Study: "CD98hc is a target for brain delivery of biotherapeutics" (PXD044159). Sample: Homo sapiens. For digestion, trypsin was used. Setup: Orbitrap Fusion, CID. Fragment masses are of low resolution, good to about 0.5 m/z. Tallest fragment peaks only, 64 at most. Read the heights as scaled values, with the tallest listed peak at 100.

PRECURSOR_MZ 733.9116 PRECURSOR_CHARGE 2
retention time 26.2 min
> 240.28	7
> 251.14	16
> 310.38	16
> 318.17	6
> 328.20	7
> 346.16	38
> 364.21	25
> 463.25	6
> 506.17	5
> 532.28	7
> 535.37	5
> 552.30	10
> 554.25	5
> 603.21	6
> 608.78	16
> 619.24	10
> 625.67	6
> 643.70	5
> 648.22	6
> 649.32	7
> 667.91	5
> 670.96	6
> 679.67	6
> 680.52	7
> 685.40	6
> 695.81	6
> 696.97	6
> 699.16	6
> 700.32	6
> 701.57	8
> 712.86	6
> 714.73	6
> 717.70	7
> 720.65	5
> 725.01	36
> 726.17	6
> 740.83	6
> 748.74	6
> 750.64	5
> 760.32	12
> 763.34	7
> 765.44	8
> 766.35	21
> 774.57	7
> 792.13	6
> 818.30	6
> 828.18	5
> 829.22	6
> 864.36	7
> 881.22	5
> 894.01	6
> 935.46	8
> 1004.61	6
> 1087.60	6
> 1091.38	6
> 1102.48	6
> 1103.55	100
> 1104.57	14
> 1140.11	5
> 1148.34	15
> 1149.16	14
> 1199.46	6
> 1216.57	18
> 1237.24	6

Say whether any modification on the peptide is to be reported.
Yes, it has a TMT 6/10/11-plex tag on K12.

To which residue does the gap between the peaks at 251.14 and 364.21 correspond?
The spacing of 113.07 matches leucine or isoleucine (L/I), whose residue mass is 113.08.

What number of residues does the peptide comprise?
12 residues in total.

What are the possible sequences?
HLIPAANTGESK(+229.16)
Reliability: confident
Competing matches: none in contention

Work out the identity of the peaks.
- 251.14: b2
- 346.16: b3-H2O
- 364.21: b3
- 463.25: y2
- 532.28: b5
- 552.30: y9(2+)
- 608.78: y10(2+)
- 649.32: y4
- 725.01: parent-H2O(2+)
- 864.36: y6
- 935.46: y7
- 1004.61: b10
- 1103.55: y9
- 1104.57: y9 iso1
- 1216.57: y10

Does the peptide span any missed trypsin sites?
No, none.

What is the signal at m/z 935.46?
m/z 935.46 corresponds to y7, i.e. the last 7 residues (ANTGESK), charge 1+.